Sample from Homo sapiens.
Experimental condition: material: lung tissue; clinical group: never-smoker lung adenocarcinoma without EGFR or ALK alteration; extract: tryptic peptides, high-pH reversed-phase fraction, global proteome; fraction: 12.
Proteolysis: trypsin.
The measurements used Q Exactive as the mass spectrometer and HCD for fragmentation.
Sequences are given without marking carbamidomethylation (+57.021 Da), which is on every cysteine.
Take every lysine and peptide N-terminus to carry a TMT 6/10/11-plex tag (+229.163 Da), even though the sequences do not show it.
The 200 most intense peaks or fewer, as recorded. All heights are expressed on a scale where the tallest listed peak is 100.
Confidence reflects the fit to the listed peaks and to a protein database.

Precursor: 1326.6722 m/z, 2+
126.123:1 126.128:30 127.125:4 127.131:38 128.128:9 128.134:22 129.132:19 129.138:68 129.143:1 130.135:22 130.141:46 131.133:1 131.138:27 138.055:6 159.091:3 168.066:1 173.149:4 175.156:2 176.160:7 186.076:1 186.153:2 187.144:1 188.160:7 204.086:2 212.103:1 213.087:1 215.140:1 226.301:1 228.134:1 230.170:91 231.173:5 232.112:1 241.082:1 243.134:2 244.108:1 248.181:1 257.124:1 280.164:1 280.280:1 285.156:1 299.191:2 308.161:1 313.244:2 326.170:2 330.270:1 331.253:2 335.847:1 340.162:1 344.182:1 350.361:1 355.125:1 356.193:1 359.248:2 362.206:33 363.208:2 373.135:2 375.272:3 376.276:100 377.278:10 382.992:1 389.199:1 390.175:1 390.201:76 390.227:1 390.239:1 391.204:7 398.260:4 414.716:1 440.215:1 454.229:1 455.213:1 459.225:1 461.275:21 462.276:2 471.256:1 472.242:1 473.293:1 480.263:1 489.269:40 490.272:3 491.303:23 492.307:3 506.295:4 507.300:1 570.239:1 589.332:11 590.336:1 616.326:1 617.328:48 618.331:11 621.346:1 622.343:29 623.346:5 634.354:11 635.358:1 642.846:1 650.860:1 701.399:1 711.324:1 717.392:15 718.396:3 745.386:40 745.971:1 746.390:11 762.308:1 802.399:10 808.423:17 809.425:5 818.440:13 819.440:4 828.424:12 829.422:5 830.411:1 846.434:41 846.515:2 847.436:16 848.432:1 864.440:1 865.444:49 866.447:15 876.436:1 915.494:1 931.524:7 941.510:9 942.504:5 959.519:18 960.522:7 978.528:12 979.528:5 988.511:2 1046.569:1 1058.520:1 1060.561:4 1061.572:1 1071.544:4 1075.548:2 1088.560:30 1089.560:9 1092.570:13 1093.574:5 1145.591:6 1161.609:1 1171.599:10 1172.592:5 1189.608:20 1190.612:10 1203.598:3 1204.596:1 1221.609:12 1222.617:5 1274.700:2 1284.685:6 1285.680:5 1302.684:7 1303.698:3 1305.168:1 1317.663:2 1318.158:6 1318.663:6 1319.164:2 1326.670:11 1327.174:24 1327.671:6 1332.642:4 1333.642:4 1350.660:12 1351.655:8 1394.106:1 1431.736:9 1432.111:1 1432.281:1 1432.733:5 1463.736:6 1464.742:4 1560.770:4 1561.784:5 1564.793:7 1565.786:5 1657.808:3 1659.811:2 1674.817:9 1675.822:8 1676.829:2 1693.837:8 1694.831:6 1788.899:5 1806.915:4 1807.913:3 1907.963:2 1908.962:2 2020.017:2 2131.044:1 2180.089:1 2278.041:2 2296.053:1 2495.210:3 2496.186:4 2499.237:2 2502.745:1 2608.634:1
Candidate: CVQQTIETIEENIGWMDK
P(correct): 99%
Modified residues: only the fixed ones | Calculated mass: 2651.3341 Da | Precursor error: -1.6 ppm | Share of listed intensity explained: 91% | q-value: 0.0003 | From protein: Endoplasmic reticulum aminopeptidase 1 (ERAP1, Q9NZ08) | Taxon: Homo sapiens | Neutral mass: 2651.330 Da | Residues whose order the peaks leave open: none
Peak annotations: 376.276 y1, 491.303 y2, 622.343 y3, 808.423 y4, 865.444 y5, 978.528 y6, 1092.570 y7, 1221.609 y8, 1350.660 y9, 1463.736 y10, 1564.793 y11, 1693.837 y12, 1806.915 y13, 1907.963 y14, 390.201 b1, 489.269 b2, 617.328 b3, 745.386 b4, 846.434 b5, 959.519 b6, 1088.560 b7, 1189.608 b8, 1302.684 b9, 1431.736 b10, 1560.770 b11, 1674.817 b12, 359.248 y1-NH3, 473.293 y2-H2O, 1075.548 y7-NH3, 1203.598 y8-H2O, 1332.642 y9-H2O, 1788.899 y13-H2O, 471.256 b2-H2O, 828.424 b5-H2O, 941.510 b6-H2O, 1071.544 b7-NH3, 1171.599 b8-H2O, 1284.685 b9-H2O, 1657.808 b12-NH3, 362.206 a1, 461.275 a2, 589.332 a3, 717.392 a4, 818.440 a5, 931.524 a6, 1060.561 a7, 1161.609 a8, 1274.700 a9, 1317.663 p-H2O++, 1318.158 p-NH3++, 1326.670 p++, 187.144 int TI-CO, 215.140 int TI, 228.134 int VQ, 243.134 int IE, 244.108 int GW, 257.124 int QQ, 285.156 int NIG, 326.170 int TIE-H2O, 344.182 int TIE, 355.125 int EEN-H2O, 356.193 int VQQ, 373.135 int EEN, 472.242 int QTIE, 159.091 Imm-W, 230.170 tag ion, 126.123 reporter ion, 126.128 reporter ion, 127.125 reporter ion, 127.131 reporter ion, 128.128 reporter ion, 128.134 reporter ion, 129.132 reporter ion, 129.138 reporter ion, 129.143 reporter ion, 130.135 reporter ion, 130.141 reporter ion, 131.133 reporter ion, 131.138 reporter ion, 231.173 tag ion 13C, 363.208 a1 13C, 377.278 y1 13C, 391.204 b1 13C, 462.276 a2 13C, 490.272 b2 13C, 492.307 y2 13C, 590.336 a3 13C, 618.331 b3 13C, 623.346 y3 13C, 718.396 a4 13C, 746.390 b4 13C, 809.425 y4 13C, 819.440 a5 13C, 829.422 b5-H2O 13C, 847.436 b5 13C, 848.432 b5 13C2, 866.447 y5 13C, 960.522 b6 13C, 979.528 y6 13C, 1061.572 a7 13C, 1089.560 b7 13C, 1093.574 y7 13C, 1172.592 b8-H2O 13C, 1190.612 b8 13C, 1204.596 y8-H2O 13C, 1222.617 y8 13C, 1285.680 b9-H2O 13C, 1303.698 b9 13C, 1318.663 p-NH3++ 13C, 1319.164 p-NH3++ 13C2, 1327.174 p++ 13C, 1327.671 p++ 13C2, 1333.642 y9-H2O 13C, 1351.655 y9 13C, 1432.733 b10 13C, 1464.742 y10 13C, 1561.784 b11 13C, 1565.786 y11 13C, 1675.822 b12 13C, 1676.829 b12 13C2, 1694.831 y12 13C, 1807.913 y13 13C, 1908.962 y14 13C